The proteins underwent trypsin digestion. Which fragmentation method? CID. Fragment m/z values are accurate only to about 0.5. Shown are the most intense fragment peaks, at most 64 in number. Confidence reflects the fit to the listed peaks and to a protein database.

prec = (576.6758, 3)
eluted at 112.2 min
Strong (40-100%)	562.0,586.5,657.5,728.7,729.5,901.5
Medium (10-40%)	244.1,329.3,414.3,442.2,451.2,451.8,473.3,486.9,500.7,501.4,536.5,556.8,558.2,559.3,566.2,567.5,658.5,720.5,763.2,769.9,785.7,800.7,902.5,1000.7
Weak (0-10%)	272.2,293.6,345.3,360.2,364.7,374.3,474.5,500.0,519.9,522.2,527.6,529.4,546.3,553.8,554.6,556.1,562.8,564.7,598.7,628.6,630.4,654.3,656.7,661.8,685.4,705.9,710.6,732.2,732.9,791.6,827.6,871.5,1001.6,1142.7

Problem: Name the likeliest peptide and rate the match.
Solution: [Carbamidomethyl]-TLGRLSSEVAAILRGK
Chance of being right: 0.85
Lower-ranked matches: none close

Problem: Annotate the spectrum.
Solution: {"y3": 360.2, "y4": 473.3, "y5": 586.5, "y6": 657.5, "y7": 728.7, "y8": 827.6, "y8++": 414.3, "y11++": 566.2, "y15++": 785.7, "b2": 272.2, "b3": 329.3, "b6": 685.4, "b8": 901.5, "b8++": 451.2, "b9": 1000.7, "b9++": 500.7, "b10++": 536.5, "b11": 1142.7, "b12++": 628.6, "b14++": 763.2, "b15++": 791.6, "y7-H2O": 710.6, "a2": 244.1, "y4 iso1": 474.5, "y6 iso1": 658.5, "y7 iso1": 729.5, "b8 iso1": 902.5, "b9 iso1": 1001.6}

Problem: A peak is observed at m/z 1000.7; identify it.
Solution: The annotation at m/z 1000.7 is b9, which stands for the first 9 residues (TLGRLSSEV), charge 1+.

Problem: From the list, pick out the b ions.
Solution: b2, b3, b6, b8, b9, b10, b11, b12, b14 and b15.

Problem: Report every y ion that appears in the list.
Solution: y3, y4, y5, y6, y7, y8, y11 and y15.

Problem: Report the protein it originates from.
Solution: Large ribosomal subunit protein uL13 (rplM, P70974), residues 25 to 40.